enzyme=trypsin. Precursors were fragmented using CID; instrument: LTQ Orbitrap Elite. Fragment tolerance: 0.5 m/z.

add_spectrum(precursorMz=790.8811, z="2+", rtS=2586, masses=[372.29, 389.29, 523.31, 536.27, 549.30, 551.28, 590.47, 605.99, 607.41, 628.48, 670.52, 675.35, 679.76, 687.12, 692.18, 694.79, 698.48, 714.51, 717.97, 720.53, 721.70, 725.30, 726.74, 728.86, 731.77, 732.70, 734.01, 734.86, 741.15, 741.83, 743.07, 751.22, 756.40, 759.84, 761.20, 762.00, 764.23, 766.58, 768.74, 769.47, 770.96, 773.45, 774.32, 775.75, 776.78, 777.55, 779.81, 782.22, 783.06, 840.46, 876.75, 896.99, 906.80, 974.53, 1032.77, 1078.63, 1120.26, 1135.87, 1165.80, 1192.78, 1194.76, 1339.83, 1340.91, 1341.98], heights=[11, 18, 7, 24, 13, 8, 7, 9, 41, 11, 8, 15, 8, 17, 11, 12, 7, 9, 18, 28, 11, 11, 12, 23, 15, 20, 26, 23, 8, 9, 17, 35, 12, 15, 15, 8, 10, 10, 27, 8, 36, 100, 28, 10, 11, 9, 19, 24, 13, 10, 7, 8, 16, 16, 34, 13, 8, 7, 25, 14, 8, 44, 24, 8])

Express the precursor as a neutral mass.
Using (m/z − 1.00728) × 2, the mass is 1579.748 Da.

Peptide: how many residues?
A total of 13 residues.

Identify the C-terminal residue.
Residue: lysine (K).

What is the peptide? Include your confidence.
IQC(+71.04)SGDWIAFQNK
How sure: 0.90
Also possible: none

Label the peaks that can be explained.
389.29 -> y3, 536.27 -> y4, 607.41 -> y5, 720.53 -> y6, 906.80 -> y7, 1078.63 -> y9, 1165.80 -> y10, 1339.83 -> y11, 670.52 -> y11++, 675.35 -> b6, 974.53 -> b8, 1192.78 -> b10, 372.29 -> y3-NH3, 590.47 -> y5-NH3, 782.22 -> precursor-H2O++, 721.70 -> y6 M+1, 1340.91 -> y11 M+1

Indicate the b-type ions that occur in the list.
b6, b8 and b10.

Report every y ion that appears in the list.
y3, y4, y5, y6, y7, y9, y10 and y11.

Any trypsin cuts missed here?
Missed cleavages: none.

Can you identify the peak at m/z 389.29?
The m/z 389.29 peak is y3, meaning the last 3 residues (QNK), charge 1+.